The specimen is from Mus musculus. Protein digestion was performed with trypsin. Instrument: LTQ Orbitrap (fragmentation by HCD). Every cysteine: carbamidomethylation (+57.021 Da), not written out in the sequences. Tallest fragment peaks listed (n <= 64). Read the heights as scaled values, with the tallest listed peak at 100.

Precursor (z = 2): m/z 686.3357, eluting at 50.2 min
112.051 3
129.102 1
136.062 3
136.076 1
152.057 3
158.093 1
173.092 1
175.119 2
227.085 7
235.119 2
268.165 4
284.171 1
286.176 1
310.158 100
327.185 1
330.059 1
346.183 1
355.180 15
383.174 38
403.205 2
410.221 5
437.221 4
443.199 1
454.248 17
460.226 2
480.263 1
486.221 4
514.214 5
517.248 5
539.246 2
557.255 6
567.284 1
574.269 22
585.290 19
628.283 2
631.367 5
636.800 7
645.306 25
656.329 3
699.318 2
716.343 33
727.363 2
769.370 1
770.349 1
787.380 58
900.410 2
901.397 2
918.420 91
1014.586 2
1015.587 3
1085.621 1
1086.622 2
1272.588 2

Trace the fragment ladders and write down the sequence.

The precursor ion (m/z 686.3357, charge 2+) has a neutral mass of 1370.657 Da.

With water plus a proton (19.018) as the starting point, the y ladder from the C-terminus reads:
y1 175.119: +156.101 = R
y? 346.183: +171.064 = perhaps G + N (order unknown)
y? 403.205: +57.022 = G
y? 460.226: +57.021 = G
y? 517.248: +57.022 = G
y? 574.269: +57.021 = G
y? 645.306: +71.037 = A
y? 716.343: +71.037 = A
y? 787.380: +71.037 = A
y? 918.420: +131.040 = M
y? 1272.588: +354.168 = K(+226.08)
Going from the last y ion to the whole peptide (MH+): 99.08 = V

For the b series, read from the N-terminus and start from a proton (1.007):
b? 454.248: +453.241 = unidentified residues
b? 585.290: +131.042 = M
b? 656.329: +71.039 = A
b? 727.363: +71.034 = A

These steps get as far as VK[Biotin]MAAAGGGG[171.064]R, leaving the gaps open.

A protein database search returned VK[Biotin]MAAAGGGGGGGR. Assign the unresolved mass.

171.064 Da is GGG, whose residues add up to 171.064.
The whole peptide comes to 1370.655 Da, against 1370.657 measured.

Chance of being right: 0.90
Assigned peaks:
y1-NH3 158.09
y1 175.12
y4 346.18
y5 403.21
b2-NH3 437.22
y6-NH3 443.20
b2 454.25
y6 460.23
int(K[Biotin]M) 486.22
y7 517.25
int(K[Biotin]MA) 557.26
y8 574.27
b3 585.29
y9-NH3 628.28
y13^2 636.80
y9 645.31
b4 656.33
y10-NH3 699.32
y10 716.34
b5 727.36
y11-NH3 770.35
y11 787.38
y12-NH3 901.40
y12 918.42
y13 1272.59